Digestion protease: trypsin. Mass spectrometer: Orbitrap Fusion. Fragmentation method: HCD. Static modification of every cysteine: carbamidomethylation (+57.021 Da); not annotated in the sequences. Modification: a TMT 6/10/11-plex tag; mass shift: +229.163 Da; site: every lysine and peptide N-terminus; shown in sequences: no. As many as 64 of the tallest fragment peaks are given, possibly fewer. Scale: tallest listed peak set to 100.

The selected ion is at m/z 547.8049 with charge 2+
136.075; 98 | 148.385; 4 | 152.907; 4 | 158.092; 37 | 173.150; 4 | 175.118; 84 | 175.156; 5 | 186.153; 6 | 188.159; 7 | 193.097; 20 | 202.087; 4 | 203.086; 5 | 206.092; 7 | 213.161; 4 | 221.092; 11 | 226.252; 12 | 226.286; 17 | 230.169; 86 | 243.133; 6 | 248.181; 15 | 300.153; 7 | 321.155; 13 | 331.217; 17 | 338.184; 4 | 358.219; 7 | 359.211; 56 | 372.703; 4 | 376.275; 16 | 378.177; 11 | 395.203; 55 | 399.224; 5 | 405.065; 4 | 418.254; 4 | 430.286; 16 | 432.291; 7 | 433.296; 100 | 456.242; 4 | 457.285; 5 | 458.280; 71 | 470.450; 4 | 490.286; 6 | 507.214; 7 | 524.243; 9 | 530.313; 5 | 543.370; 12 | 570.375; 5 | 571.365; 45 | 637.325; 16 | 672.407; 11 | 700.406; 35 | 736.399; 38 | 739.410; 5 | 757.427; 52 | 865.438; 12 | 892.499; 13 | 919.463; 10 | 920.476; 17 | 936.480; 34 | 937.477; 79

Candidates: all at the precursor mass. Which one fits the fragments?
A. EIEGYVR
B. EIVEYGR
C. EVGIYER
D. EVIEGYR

Choose D, EVIEGYR. b and y ions matched: 4 for A, 8 for B, 6 for C and 11 for D.

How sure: firm
Peaks accounted for:
- imm. Y, 136.075
- whole tag, 230.169
- y1, 175.118
- b2, 458.280
- b1, 359.211
- y3, 395.203
- b5, 757.427
- b3, 571.365
- y6, 736.399
- y1-NH3, 158.092
- b4, 700.406
- int GY-CO, 193.097
- a1, 331.217
- a2, 430.286
- y5, 637.325
- y2-NH3, 321.155
- a3, 543.370
- a4, 672.407
- y3-NH3, 378.177
- int GY, 221.092
- y4, 524.243
- y4-NH3, 507.214
- int IEG, 300.153
- int IE, 243.133
- b5-H2O, 739.410
- int VIEG, 399.224
- y2, 338.184
- int VI, 213.161